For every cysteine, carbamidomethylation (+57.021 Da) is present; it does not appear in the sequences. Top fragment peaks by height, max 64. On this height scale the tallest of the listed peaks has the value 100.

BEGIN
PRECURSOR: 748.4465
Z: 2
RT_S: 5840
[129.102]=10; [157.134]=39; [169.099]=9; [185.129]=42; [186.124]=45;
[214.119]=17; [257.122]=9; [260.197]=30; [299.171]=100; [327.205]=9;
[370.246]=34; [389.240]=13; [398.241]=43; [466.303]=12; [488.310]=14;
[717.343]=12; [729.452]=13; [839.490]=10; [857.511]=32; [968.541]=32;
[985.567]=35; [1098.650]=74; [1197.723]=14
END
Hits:
#1 ALNVLQQAGLVELK 0.99
Mods: none; Order not shown by the fragments: A1-L2, A8-L10, L13-K14
Labelled peaks: 129.10 = y1-H2O | 157.13 = a2 | 185.13 = b2 | 186.12 = internal NV-CO | 214.12 = internal NV | 257.12 = internal QQ | 260.20 = y2 | 299.17 = b3 | 327.21 = internal LNV | 370.25 = a4 | 389.24 = y3 | 398.24 = b4 | 488.31 = y4 | 729.45 = y7 | 857.51 = y8 | 968.54 = y9-NH3 | 985.57 = y9 | 1098.65 = y10 | 1197.72 = y11

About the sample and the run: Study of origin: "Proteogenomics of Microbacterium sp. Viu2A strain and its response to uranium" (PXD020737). Taxon: Microbacterium sp. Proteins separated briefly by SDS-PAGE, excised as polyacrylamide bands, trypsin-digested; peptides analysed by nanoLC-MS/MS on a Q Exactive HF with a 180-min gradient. Recorded for this sample: strain: Viu2A. The peptides come from proteins digested with trypsin. The instrument in this experiment was Q Exactive HF.